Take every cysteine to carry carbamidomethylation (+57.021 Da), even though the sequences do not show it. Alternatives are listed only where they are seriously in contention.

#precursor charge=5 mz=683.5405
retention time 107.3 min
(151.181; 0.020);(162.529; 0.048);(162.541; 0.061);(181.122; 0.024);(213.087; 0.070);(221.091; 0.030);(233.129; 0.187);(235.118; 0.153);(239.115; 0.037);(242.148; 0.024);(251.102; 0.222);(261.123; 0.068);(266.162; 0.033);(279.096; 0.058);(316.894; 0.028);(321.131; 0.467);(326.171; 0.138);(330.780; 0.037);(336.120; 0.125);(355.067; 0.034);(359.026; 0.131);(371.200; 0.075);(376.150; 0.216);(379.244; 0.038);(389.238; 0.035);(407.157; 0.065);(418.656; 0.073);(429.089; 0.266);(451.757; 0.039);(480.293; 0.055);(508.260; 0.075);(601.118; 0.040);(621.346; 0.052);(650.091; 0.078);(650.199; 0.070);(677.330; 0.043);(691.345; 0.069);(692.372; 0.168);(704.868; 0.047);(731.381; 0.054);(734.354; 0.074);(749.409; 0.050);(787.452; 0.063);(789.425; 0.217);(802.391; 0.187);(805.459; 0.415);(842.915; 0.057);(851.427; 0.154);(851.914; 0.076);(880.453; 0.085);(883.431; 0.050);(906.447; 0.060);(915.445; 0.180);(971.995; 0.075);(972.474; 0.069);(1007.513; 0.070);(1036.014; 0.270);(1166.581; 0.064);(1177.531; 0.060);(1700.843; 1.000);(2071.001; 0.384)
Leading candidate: KHTLPDLPYDYGALEPHICAEIMQLHHSK (very high)
Molecular formula: C153H233N41O44S2
Explained intensity: 67%
Bond coverage: 17 of 28
Stretches of unproven order: K1-H2, T3-L4, P5-D6, Y9-Y11, H17-I18, C19-I22, H27-K29
Ions assigned: 371.200 [y3+]; 508.260 [y4+]; 621.346 [y5+]; 749.409 [y6+]; 880.453 [y7+]; 677.330 [y11++]; 802.391 [y13++]; 1700.843 [y14+]; 915.445 [y15++]; 971.995 [y16++]; 1007.513 [y17++]; 2071.001 [y18+]; 1036.014 [y18++]; 266.162 [b2+]; 480.293 [b4+]; 692.372 [b6+]; 805.459 [b7+]; 451.757 [b8++]; 731.381 [y6-H2O+]; 906.447 [y15-H2O++]; 787.452 [b7-H2O+]; 213.087 [internal-PD]; 221.091 [internal-YG]; 233.129 [internal-PY-CO]; 235.118 [internal-PH]; 239.115 [internal-HT]; 242.148 [internal-QL]; 251.102 [internal-YD-CO]; 261.123 [internal-PY]; 279.096 [internal-YD]; 326.171 [internal-LPD]; 336.120 [internal-DYG]; 376.150 [internal-PYD]; 407.157 [internal-DYGA]

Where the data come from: The analysed material came from Carassius carassius. Sample details: material: brain; extract: phosphopeptides (TiO2 enrichment). Enzymatic digestion was performed using trypsin. The instrument used was Q Exactive.